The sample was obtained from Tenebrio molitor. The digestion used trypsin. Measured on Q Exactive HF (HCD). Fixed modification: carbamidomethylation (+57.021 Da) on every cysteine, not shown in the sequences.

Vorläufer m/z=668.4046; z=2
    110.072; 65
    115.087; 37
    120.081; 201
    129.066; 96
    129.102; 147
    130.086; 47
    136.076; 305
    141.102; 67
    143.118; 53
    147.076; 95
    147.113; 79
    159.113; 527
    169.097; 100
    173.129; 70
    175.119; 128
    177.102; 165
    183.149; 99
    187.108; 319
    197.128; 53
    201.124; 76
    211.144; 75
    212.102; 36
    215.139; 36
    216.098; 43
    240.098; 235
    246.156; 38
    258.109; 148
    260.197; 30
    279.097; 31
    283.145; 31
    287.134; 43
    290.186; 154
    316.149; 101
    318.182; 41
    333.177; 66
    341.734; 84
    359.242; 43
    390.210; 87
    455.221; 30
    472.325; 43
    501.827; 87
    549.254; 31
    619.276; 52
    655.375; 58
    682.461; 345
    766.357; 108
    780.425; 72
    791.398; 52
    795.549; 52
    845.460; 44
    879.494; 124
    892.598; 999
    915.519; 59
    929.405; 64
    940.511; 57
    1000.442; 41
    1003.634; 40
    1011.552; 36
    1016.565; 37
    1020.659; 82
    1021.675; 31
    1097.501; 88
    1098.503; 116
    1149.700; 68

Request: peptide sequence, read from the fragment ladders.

Neutral precursor mass: 1334.795 Da, from m/z 668.4046 at charge 2+.

We read the y series from the C-terminus, starting from water plus a proton (19.018):
y1 175.119: +156.101 = R
y2 246.156: +71.037 = A
y3 359.242: +113.086 = L/I
y4 472.325: +113.083 = L/I
y6 682.461: +210.136 = a gap (could be L/I + P, in either order)
y7 795.549: +113.088 = L/I
y8 892.598: +97.049 = P
y9 1020.659: +128.061 = Q
y10 1149.700: +129.041 = E
End of the y ladder to MH+: 186.10 = a gap (could be S + V, in either order)

b ladder from the N-terminus, baseline proton = 1.007:
b2 187.108: +186.101 = a gap (could be S + V, in either order)
b3 316.149: +129.041 = E

Putting the steps together: {186.101}EQPL{210.136}LLAR. This is not a full sequence. Read L as L or I.

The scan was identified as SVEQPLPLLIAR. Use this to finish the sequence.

186.101 = SV (calculated 186.100)
210.136 = PL (calculated 210.137)
Its calculated mass is 1334.792 Da, and the precursor gives 1334.795.

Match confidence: 0.99
What each peak is: y8 = 892.598 | a2 = 159.113 | y6 = 682.461 | b2 = 187.108 | internal-EQ-H2O = 240.098 | internal-EQ = 258.109 | y1 = 175.119 | b3 = 316.149 | b2-H2O = 169.097 | internal-PL-CO = 183.149 | y6²⁺ = 341.734 | y9 = 1020.659 | internal-PL = 211.144 | y10 = 1149.700 | y7 = 795.549 | y4 = 472.325 | y3 = 359.242 | y9-NH3 = 1003.634 | y2 = 246.156